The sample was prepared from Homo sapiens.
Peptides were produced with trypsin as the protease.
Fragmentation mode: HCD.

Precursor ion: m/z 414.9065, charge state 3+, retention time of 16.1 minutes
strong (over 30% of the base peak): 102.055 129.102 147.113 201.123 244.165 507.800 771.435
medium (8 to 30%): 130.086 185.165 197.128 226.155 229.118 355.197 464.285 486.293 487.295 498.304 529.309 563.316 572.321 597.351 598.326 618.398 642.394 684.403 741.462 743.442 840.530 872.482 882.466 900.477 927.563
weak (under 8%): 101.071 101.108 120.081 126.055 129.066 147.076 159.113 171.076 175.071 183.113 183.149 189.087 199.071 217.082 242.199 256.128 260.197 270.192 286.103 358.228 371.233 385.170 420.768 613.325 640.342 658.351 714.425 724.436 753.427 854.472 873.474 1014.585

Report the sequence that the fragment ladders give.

For the precursor at m/z 414.9065 in charge state 3+, the neutral mass is 1241.698 Da.

y ladder as read from the C-terminus, with water plus a proton (19.018) as the base:
y1 147.113: +128.095 = K
y2 244.165: +97.052 = P
y4 486.293: +242.128 = a gap consistent with E + L/I, or K + N
y5 642.394: +156.101 = R
y6 741.462: +99.068 = V
y7 840.530: +99.068 = V
y8 927.563: +87.033 = S
y9 1014.585: +87.022 = S
Intact peptide (MH+) less the final y ion: 228.12 = a gap consistent with D + L/I, or E + V

These singly charged ions give only part of the sequence: <gap 228.12>SSVVR<gap 242.128>PK.

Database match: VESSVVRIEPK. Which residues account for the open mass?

- VE: calculated 228.111, observed 228.12
- IE: calculated 242.127, observed 242.128
The whole peptide comes to 1241.698 Da, against 1241.698 measured.

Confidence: 99%
Fragment matches: 101.108 (K immonium); 102.055 (E immonium); 129.102 (y1-H2O); 130.086 (y1-NH3); 147.076 (internal-SS-CO); 147.113 (y1); 175.071 (internal-SS); 189.087 (internal-ES-CO); 199.071 (internal-ES-H2O); 201.123 (a2); 217.082 (internal-ES); 226.155 (y2-H2O); 229.118 (b2); 242.199 (internal-RI-CO); 244.165 (y2); 270.192 (internal-RI); 355.197 (y3-H2O); 371.233 (y6++); 385.170 (b4-H2O); 420.768 (y7++); 464.285 (y8++); 486.293 (y4); 498.304 (internal-VRIE); 507.800 (y9++); 563.316 (y10-H2O++); 572.321 (y10++); 642.394 (y5); 724.436 (y6-NH3); 741.462 (y6); 840.530 (y7); 927.563 (y8); 1014.585 (y9)